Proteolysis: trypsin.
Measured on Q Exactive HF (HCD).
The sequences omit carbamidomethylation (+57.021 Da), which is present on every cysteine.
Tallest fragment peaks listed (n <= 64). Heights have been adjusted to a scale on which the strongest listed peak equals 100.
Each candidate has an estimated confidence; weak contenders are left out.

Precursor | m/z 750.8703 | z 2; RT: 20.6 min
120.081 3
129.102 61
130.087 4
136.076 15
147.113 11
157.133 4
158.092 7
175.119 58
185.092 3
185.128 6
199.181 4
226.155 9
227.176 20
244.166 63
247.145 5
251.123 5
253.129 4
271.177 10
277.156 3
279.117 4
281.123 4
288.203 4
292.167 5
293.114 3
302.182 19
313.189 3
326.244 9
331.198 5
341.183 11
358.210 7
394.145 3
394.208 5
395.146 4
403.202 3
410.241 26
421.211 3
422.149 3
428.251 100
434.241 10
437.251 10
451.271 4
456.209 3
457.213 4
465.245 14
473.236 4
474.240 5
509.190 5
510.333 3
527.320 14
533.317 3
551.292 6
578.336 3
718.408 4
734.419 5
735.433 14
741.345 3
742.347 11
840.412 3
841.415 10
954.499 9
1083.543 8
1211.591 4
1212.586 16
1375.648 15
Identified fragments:
mz,ion
175.119,y1+
292.167,b2+
421.211,b3+
158.092,y1-NH3+
403.202,b3-H2O+
473.236,b8-H2O++
742.347,prec-NH3++
136.076,Y immonium
Candidate peptides:
- KYEELVSNAYER - highly likely, 90%
Elemental formula: C66H101N17O23
Calculated monoisotopic mass: 1499.7256 Da
Mass error: +0.3 ppm
Share of listed intensity explained: 15%